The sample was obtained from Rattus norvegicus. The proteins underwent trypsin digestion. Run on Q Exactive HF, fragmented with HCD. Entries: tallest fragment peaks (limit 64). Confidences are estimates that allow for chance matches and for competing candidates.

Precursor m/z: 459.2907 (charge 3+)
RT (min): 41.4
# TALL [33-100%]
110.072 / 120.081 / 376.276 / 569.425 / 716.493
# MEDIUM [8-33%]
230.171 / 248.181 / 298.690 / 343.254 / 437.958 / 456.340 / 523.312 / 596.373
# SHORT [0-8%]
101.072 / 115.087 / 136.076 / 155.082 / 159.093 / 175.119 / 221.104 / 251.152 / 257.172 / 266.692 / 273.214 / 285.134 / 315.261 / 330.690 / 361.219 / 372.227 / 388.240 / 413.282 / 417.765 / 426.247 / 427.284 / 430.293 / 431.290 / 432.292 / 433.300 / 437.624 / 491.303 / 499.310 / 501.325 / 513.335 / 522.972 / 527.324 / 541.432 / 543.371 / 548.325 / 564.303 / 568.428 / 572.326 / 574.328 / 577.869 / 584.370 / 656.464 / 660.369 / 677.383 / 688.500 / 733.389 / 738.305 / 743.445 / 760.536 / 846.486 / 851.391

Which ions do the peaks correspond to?
y1: 376.28
y2: 523.31
y3: 660.37
y3++: 330.69
b1: 343.25
b2: 456.34
b3: 569.43
b4: 716.49
b5++: 427.28
y3-CH4SO: 596.37
y3-CH4SO++: 298.69
y4-CH4SO: 743.45
a1: 315.26
a3: 541.43
a4: 688.50
precursor-CH4SO+++: 437.96
int. FH: 285.13
immonium H: 110.07
immonium F: 120.08
cleaved tag: 230.17

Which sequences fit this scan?
(+229.16)-LILFHM(+15.99)K(+229.16)
How sure: 99%
Alternatives: -

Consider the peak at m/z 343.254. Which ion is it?
The ion b1 gives the peak at m/z 343.254; it corresponds to the first residue (L), charge 1+.

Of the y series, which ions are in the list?
y1, y2 and y3.

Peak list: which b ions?
b1, b2, b3, b4 and b5.